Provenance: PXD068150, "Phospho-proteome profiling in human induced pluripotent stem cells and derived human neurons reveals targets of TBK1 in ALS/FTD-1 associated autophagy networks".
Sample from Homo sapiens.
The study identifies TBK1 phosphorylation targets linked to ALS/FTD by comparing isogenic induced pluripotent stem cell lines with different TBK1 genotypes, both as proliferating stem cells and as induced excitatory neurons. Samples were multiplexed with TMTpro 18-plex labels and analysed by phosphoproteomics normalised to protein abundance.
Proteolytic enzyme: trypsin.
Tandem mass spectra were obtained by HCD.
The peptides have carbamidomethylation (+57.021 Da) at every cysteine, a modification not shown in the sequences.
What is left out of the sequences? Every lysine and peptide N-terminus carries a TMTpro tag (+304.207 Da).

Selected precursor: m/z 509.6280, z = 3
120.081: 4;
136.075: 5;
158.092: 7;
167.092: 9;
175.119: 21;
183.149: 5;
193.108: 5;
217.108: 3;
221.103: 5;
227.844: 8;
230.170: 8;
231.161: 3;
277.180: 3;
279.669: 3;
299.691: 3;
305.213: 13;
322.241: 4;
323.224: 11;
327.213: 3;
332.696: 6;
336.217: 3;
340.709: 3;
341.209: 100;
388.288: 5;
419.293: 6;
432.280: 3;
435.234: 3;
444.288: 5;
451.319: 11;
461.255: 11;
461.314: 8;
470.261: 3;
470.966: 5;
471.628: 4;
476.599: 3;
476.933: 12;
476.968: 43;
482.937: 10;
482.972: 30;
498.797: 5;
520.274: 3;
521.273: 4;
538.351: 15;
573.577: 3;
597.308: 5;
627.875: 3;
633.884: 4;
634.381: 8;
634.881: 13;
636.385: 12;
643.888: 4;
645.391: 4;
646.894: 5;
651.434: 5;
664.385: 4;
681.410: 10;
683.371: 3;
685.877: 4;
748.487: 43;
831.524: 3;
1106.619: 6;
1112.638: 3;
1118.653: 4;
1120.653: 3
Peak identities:
341.209  b3-H3PO4 2+
476.968  precursor-H3PO4 3+
748.487  y4
538.351  y2
305.213  cleaved tag
451.319  y1
681.410  b3-H3PO4
461.314  b1
651.434  y3
831.524  y5-H3PO4
231.161  b1 2+
299.691  b2 2+
Assignment: RHT(ph)PLSK, 99%
Modifications: phosphorylation on T3 | Calculated monoisotopic mass: 1525.8627 Da | Error: -0.4 ppm | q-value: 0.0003 | Residues whose order the peaks leave open: none